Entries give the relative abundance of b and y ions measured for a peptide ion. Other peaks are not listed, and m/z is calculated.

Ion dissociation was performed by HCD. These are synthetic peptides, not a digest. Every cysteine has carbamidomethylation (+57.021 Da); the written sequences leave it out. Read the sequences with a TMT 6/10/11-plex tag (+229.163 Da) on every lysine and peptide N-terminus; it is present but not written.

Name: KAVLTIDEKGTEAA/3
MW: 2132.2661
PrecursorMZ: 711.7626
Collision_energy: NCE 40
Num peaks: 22
161.092 7 y2
294.218 19 b1²⁺
329.736 64 b2²⁺
379.270 100 b3²⁺
435.812 65 b4²⁺
486.336 56 b5²⁺
542.878 12 b6²⁺
587.428 14 b1
600.392 55 b7²⁺
658.465 6 b2
664.913 7 b8²⁺
757.534 17 b3
805.462 12 y6
870.618 13 b4
934.504 15 y7
971.665 6 b5
1049.531 13 y8
1162.615 5 y9
1199.776 9 b7
1263.663 8 y10
1328.819 3 b8
1376.747 4 y11

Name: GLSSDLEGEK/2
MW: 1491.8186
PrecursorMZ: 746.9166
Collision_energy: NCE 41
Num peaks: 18
287.192 40 b1
376.276 41 y1
400.276 25 b2
487.308 18 b3
505.318 9 y2
562.340 50 y3
574.340 10 b4
689.367 100 b5
691.382 18 y4
802.451 18 b6
804.466 38 y5
919.493 9 y6
931.493 31 b7
988.515 12 b8
1006.525 10 y7
1093.557 14 y8
1117.557 15 b9
1206.641 5 y9

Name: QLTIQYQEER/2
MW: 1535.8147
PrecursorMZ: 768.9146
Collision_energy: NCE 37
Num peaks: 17
175.119 83 y1
304.162 61 y2
358.229 100 b1
433.204 9 y3
471.313 46 b2
561.263 9 y4
572.361 81 b3
685.445 44 b4
724.326 17 y5
813.503 69 b5
852.385 16 y6
965.469 19 y7
976.567 18 b6
1066.516 38 y8
1104.625 9 b7
1179.600 48 y9
1233.668 8 b8

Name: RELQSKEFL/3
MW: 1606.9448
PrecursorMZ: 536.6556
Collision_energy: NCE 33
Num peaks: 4
258.161 100 b2²⁺
279.170 100 y2
378.732 50 b4²⁺
665.398 50 b7²⁺

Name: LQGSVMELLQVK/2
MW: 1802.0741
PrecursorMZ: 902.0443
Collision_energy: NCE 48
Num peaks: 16
343.254 100 b1
376.276 75 y1
471.313 45 b2
475.344 28 y2
528.334 29 b3
603.403 14 y3
615.366 62 b4
714.435 42 b5
716.487 7 y4
829.571 3 y5
845.475 30 b6
958.613 1 y6
974.518 45 b7
1087.602 11 b8
1089.654 1 y7
1200.686 3 b9

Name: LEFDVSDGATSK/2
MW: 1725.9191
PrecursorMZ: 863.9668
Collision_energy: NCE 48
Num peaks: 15
343.254 74 b1
376.276 32 y1
463.308 19 y2
472.297 75 b2
564.355 12 y3
619.365 16 b3
635.393 4 y4
692.414 20 y5
734.392 100 b4
807.441 3 y6
833.461 7 b5
894.473 6 y7
920.493 4 b6
1035.520 11 b7
1092.541 4 b8